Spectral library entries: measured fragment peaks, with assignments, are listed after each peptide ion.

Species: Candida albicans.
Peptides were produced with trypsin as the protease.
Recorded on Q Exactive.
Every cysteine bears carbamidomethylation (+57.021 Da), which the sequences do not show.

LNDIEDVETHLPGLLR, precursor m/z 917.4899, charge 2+
(129.103, 13)
(175.120, 11) [y_1]
(183.113, 6)
(201.125, 10) [int(DI-28)]
(226.155, 4)
(228.136, 15) [b_2]
(229.119, 8) [int(DI)]
(245.078, 5) [int(ED)]
(254.152, 5)
(262.152, 6)
(268.167, 4) [int(LPG)]
(315.168, 5) [a_3]
(316.115, 4)
(326.137, 6) [b_3-17]
(341.186, 5)
(343.163, 47) [b_3]
(358.163, 7) [int(DIE)]
(361.221, 7)
(369.179, 5)
(411.227, 7)
(428.254, 8)
(454.201, 4)
(472.203, 5)
(489.282, 7)
(538.338, 4) [y_5-17]
(555.365, 100) [y_5]
(583.312, 11)
(590.326, 20)
(616.333, 9)
(668.448, 15) [y_6]
(696.397, 5)
(701.350, 7)
(718.390, 25)
(746.916, 5)
(759.331, 6)
(768.386, 4)
(769.403, 4)
(795.451, 4)
(805.515, 29) [y_7]
(811.424, 5)
(829.415, 9)
(847.429, 36)
(906.560, 31) [y_8]
(911.459, 5)
(919.999, 6)
(928.459, 5)
(946.501, 35)
(990.533, 6)
(1024.500, 5)
(1035.603, 51) [y_9]
(1057.529, 11)
(1134.671, 20) [y_10]
(1148.526, 7) [b_10-18]
(1165.605, 6)
(1166.527, 10) [b_10]
(1249.702, 21) [y_11]
(1250.695, 22) [y_11+i]
(1279.639, 18) [b_11]
(1289.060, 7)
(1294.672, 5)
(1331.651, 6)
(1378.746, 58) [y_12]
(1380.735, 16)
(1606.864, 6) [y_14]
Conf.: 99%